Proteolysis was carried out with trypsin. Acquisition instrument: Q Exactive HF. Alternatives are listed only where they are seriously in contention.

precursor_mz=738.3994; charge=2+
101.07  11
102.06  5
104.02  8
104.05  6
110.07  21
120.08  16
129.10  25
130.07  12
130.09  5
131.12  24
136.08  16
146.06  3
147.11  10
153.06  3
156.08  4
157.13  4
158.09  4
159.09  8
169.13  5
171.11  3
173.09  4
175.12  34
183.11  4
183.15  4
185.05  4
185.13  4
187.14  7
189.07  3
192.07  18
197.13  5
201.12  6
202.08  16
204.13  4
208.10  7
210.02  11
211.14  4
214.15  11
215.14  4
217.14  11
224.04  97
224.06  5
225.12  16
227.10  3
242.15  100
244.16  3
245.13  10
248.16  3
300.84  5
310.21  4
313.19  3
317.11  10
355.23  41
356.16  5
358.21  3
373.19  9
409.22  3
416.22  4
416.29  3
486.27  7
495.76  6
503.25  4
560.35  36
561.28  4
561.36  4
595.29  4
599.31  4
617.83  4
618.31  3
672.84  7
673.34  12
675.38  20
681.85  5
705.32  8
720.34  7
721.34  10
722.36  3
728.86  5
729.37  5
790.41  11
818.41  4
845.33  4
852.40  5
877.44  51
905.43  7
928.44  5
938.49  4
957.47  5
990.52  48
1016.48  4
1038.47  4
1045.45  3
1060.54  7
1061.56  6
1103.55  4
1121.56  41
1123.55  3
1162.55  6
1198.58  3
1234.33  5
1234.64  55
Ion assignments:
- y1, 175.12
- y3, 416.29
- y5, 560.35
- y6, 675.38
- y7, 790.41
- y8, 877.44
- y9, 990.52
- y9^2, 495.76
- y10, 1121.56
- y10^2, 561.28
- y11, 1234.64
- y11^2, 617.83
- y12^2, 681.85
- b2, 242.15
- b3, 355.23
- b4, 486.27
- y1-NH3, 158.09
- y10-H2O, 1103.55
- y12-H2O^2, 672.84
- y12-NH3^2, 673.34
- b2-NH3, 225.12
- a2, 214.15
- int LS-H2O, 183.11
- int LS, 201.12
- int LM-CO, 217.14
- int LM, 245.13
- int LML, 358.21
- int QLM, 373.19
- Q immonium, 101.07
- M immonium, 104.05
Assignment: IQLMLSDDGSLKR (prob. 0.99)
Modified residues: none; Elemental formula: C62H110N18O21S; Theoretical neutral mass: 1474.7814 Da; Mass error: +2.0 ppm; Matched intensity: 52%; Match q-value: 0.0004; Residues whose order the peaks leave open: G9-S10, L11-K12